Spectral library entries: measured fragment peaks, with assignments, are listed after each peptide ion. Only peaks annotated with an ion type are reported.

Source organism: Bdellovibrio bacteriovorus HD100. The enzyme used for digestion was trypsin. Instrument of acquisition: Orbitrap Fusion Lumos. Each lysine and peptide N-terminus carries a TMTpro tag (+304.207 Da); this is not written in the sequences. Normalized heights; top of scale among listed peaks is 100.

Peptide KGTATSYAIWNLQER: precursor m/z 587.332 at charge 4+
694.903 [100] "b8^2"
577.854 [96] "b6^2"
845.423 [75] "y6"
568.848 [56] "b6-H2O^2"
659.387 [56] "b7^2"
159.091 [37] "imm(W)"
136.075 [32] "imm(Y)"
534.338 [27] "b5^2"
650.380 [23] "b7-H2O^2"
545.303 [23] "y4"
483.814 [19] "b4^2"
958.508 [17] "y7"
432.219 [15] "y3"
751.445 [12] "b9^2"
525.332 [12] "b5-H2O^2"
448.296 [12] "b3^2"
828.396 [9] "y6-NH3"
414.703 [8] "y6-NH3^2"
301.129 [7] "internal WN"
1029.545 [7] "y8"
304.161 [5] "y2"
414.211 [5] "y3-H2O"
305.213 [4] "whole tag"
272.175 [3] "internal IW-CO"
300.171 [3] "internal IW"
397.772 [2] "b2^2"
369.262 [2] "b1^2"
941.479 [2] "y7-NH3"
Probability: 0.99

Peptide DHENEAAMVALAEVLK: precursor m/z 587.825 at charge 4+
536.253 [100] "b7^2"
601.773 [60] "b8^2"
451.319 [40] "y1"
651.307 [40] "b9^2"
564.402 [36] "y2"
500.735 [35] "b6^2"
686.826 [35] "b10^2"
465.216 [16] "b5^2"
663.470 [7] "y3"
201.086 [5] "internal EA"
400.695 [4] "b4^2"
792.514 [4] "y4"
527.248 [3] "b7-H2O^2"
492.222 [2] "b6-NH3^2"
491.728 [2] "b6-H2O^2"
185.128 [2] "internal AL"
863.551 [2] "y5"
1071.503 [2] "b7"
282.705 [2] "y2^2"
305.213 [1] "whole tag"
1202.542 [1] "b8"
929.427 [1] "b5"
743.369 [1] "b11^2"
314.170 [1] "internal LAE"
300.154 [1] "internal AEV"
1000.463 [1] "b6"
Probability: 0.99

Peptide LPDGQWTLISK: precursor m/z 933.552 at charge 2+
418.297 [100] "b1"
538.350 [51] "y2"
1448.802 [45] "y10"
390.302 [38] "a1"
651.434 [25] "y3"
451.319 [25] "y1"
630.377 [21] "b3"
865.564 [18] "y5"
305.213 [17] "whole tag"
764.519 [16] "y4"
1328.747 [16] "b9"
1215.663 [16] "b8"
815.456 [15] "b5"
1051.648 [14] "y6"
1102.587 [12] "b7"
1236.721 [12] "y8"
924.547 [6] "p-H2O^2"
685.292 [6] "internal PDGQWT"
1001.540 [6] "b6"
584.245 [6] "internal PDGQW"
398.166 [6] "internal PDGQ"
1197.649 [5] "b8-H2O"
687.395 [5] "b4"
973.534 [5] "a6"
1415.788 [5] "b10"
1179.699 [4] "y7"
1187.669 [4] "a8"
1430.803 [3] "y10-H2O"
724.906 [3] "y10^2"
Probability: 0.99

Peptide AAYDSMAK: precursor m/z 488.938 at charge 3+
522.357 [100] "y2"
451.320 [75] "y1"
447.288 [69] "b2"
725.378 [65] "b4"
812.410 [43] "b5"
794.400 [35] "b5-H2O"
610.352 [32] "b3"
376.251 [31] "b1"
136.076 [22] "imm(Y)"
653.397 [12] "y3"
305.214 [10] "whole tag"
279.097 [8] "internal YD"
582.355 [7] "a3"
784.413 [7] "a5"
740.427 [5] "y4"
348.257 [5] "a1"
350.135 [3] "internal AYD"
327.202 [2] "y3^2"
Probability: 0.99

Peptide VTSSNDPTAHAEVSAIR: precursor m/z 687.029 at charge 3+
745.416 [100] "y7"
908.463 [92] "b6"
441.741 [65] "y8^2"
882.478 [57] "y8"
576.313 [52] "y11^2"
674.383 [43] "y6"
1152.621 [39] "y11 13C"
953.514 [38] "y9"
1151.614 [35] "y11"
545.340 [32] "y5"
505.330 [31] "b2"
110.071 [29] "imm(H)"
793.436 [28] "b5"
404.283 [27] "b1"
209.103 [24] "internal AH"
1054.561 [20] "y10"
446.272 [20] "y4"
679.396 [20] "b4"
592.357 [17] "b3"
527.788 [15] "y10^2"
338.145 [14] "internal HAE"
305.214 [14] "whole tag"
1177.595 [12] "b9"
681.354 [11] "p-NH3^3"
477.261 [10] "y9^2"
Probability: 0.99

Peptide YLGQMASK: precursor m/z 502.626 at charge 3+
766.441 [100] "b4"
538.352 [86] "y2"
468.278 [71] "b1"
581.361 [58] "b2"
638.384 [54] "b3"
609.389 [46] "y3"
451.320 [38] "y1"
738.447 [19] "a4"
440.282 [13] "a1"
305.215 [12] "whole tag"
186.087 [11] "internal GQ"
740.429 [11] "y4"
591.380 [8] "y3-H2O"
553.367 [4] "a2"
897.479 [3] "b5"
269.679 [3] "y2^2"
299.171 [3] "internal LGQ"
722.420 [2] "y4-H2O"
880.454 [2] "b5-NH3"
305.196 [1] "y3^2"
Probability: 0.99